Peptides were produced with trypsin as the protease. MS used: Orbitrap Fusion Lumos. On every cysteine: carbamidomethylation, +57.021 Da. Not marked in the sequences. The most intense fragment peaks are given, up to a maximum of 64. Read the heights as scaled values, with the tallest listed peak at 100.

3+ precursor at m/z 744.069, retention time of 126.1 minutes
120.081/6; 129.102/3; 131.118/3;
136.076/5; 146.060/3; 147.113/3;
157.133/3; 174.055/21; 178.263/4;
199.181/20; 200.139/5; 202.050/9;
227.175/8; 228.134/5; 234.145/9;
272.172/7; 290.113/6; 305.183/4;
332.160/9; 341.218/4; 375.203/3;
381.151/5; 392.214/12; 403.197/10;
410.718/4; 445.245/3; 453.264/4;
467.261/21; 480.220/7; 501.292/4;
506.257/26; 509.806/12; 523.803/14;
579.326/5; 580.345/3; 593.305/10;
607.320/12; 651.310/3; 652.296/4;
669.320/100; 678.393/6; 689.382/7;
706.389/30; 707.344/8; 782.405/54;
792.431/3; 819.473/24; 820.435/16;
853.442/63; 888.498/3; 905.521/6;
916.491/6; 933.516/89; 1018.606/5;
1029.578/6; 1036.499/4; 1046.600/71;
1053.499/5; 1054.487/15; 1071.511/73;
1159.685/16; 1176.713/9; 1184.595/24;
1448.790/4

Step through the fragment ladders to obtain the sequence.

Precursor m/z 744.069, charge 3+, neutral mass 2229.185 Da.

y ladder as read from the C-terminus, with water plus a proton (19.018) as the base:
y1 147.113: +128.095 = K
y2 234.145: +87.032 = S
y3 305.183: +71.038 = A
y4 392.214: +87.031 = S
y5 506.257: +114.043 = N
y6 669.320: +163.063 = Y
y7 782.405: +113.085 = L/I
y8 853.442: +71.037 = A
y 1071.511: +218.069 = a gap that may be A + M(+15.99), or M + S (this step gives no order)
y 1184.595: +113.084 = L/I
Last y -> MH+ (whole peptide): 1045.60 = unidentified residues

The b-ion series, read from the N-terminus, with a start of 1.007 (one proton):
b2 227.175: +226.168 = tentatively L/I + L/I
b 607.320: +380.145 = unidentified residues
b 706.389: +99.069 = V
b 819.473: +113.084 = L/I
b 933.516: +114.043 = N
b 1046.600: +113.084 = L/I
b 1159.685: +113.085 = L/I
b 1448.790: +289.105 = unidentified residues

Combined: <gap 226.168><gap 380.145>VLNLL<gap 218.069>ALYNSASK. These steps give only the mass of each gap. Read L as L or I.

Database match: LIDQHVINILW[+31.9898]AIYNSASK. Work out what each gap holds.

226.168 = LI (calculated 226.168)
380.145 = DQH (calculated 380.144)
218.069 = W[+31.9898] (calculated 218.069)
Whole peptide: calculated 2229.179 Da, measured 2229.185.

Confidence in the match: 0.90
Interpreted peaks: y1 +K (147.11), y2 +S (234.15), y3 +A (305.18), y4 +S (392.21), y5 +N (506.26), y6 +Y (669.32), y7 +I (782.41), y8 +A (853.44), y9 +W[+31.9898] (1071.51), y10 +L (1184.60), b2 +LI (227.18), b5 +DQH (607.32), b6 +V (706.39), b7 +I (819.47), b8 +N (933.52), b8++ (467.26), b9 +I (1046.60), b9++ (523.80), b10 +L (1159.69), b10++ (580.35), b11++ +W[+31.9898] (689.38), b12 +A (1448.79), y1-H2O (129.10), y6-H2O (651.31), y6-NH3 (652.30), y9-H2O (1053.50), y9-NH3 (1054.49), b8-NH3 (916.49), b9-NH3 (1029.58), a2 (199.18), a5 (579.33), a6 (678.39), a8 (905.52), a9 (1018.61), int. IN-CO (200.14), int. IN (228.13), int. W[+31.9898]A (290.11), int. LW[+31.9898] (332.16), int. INI (341.22), int. DQH (381.15), int. LW[+31.9898]A (403.20), int. ILW[+31.9898] (445.25), int. DQHV (480.22), immonium Y (136.08)